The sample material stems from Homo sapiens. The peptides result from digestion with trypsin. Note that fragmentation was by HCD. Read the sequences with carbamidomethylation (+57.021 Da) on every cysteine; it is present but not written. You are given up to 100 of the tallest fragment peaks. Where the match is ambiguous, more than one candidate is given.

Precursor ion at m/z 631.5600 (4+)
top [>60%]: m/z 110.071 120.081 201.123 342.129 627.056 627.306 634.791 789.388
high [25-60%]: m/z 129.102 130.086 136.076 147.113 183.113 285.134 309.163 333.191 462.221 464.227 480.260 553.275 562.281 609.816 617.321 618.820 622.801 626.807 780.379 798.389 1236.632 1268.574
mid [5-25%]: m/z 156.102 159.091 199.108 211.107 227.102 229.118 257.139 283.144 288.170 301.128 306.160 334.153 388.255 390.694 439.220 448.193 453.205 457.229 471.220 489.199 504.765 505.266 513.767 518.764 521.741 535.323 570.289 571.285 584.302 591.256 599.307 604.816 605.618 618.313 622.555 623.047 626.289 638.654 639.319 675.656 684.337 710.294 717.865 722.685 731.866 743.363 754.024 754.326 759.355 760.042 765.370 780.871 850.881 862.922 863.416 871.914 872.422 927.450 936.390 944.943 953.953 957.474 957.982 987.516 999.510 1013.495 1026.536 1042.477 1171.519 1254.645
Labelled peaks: 627.306 (p-H2O++++ isotope), 201.123 (LS internal), 627.056 (p-H2O++++), 120.081 (imm(F)), 342.129 (PED internal), 110.071 (imm(H)), 634.791 (y9++), 136.076 (imm(Y)), 183.113 (LS-H2O internal), 617.321 (y4), 780.379 (y5), 480.260 (y3), 333.191 (y2), 129.102 (y1-H2O), 147.113 (y1), 1268.574 (y9), 130.086 (y1-NH3), 309.163 (y4++), 464.227 (y6++), 285.134 (HF internal), 1042.477 (y7), 863.416 (b14-H2O++), 227.102 (PE internal), 927.450 (y6), 159.091 (imm(W)), 390.694 (y5++), 229.118 (VE internal), 1171.519 (y8), 211.107 (VE-H2O internal), 944.943 (b15-H2O++), 199.108 (PE-CO internal), 521.741 (y7++), 489.199 (PEDF internal), 599.307 (y4-H2O), 306.160 (FW-CO internal), 301.128 (HY internal), 334.153 (FW internal), 257.139 (HF-CO internal), 872.422 (b14++), 953.953 (b15++)
Best hit: [+42.0106]-EVENHYKLSLPEDFYHFWK
Reliability: 0.65
Alternatives: EVENHYK[+42.0106]LSLPEDFYHFWK (confidence 0.25)
The peaks do not settle the modification site.
Protein: Histone PARylation factor 1 (HPF1, Q9NWY4)
Position in protein: 40-58
Taxon: Homo sapiens
Observed mass: 2522.211 Da